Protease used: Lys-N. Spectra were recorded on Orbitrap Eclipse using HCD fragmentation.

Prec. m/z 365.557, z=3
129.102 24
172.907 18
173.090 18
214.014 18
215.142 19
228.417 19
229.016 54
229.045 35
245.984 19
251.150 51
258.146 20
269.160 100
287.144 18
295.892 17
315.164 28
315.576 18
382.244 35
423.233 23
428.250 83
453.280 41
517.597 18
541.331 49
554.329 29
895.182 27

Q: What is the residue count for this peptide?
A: 10 residues long.

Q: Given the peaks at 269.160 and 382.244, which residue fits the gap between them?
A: The spacing of 113.084 matches leucine or isoleucine (L/I), whose residue mass is 113.084.

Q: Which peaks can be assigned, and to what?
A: 269.160 y2+ | 382.244 y3+ | 453.280 y4+ | 554.329 y5+ | 258.146 b2+ | 428.250 b4+ | 541.331 b5+ | 251.150 y2-H2O+ | 173.090 TA internal | 423.233 TALH internal

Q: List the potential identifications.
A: KELGITALHI
P(correct): 0.99
Alternatives: none

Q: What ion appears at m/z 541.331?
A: m/z 541.331 is identified as b5+, representing the first 5 residues (KELGI), charge 1+.

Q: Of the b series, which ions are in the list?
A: b2, b4 and b5.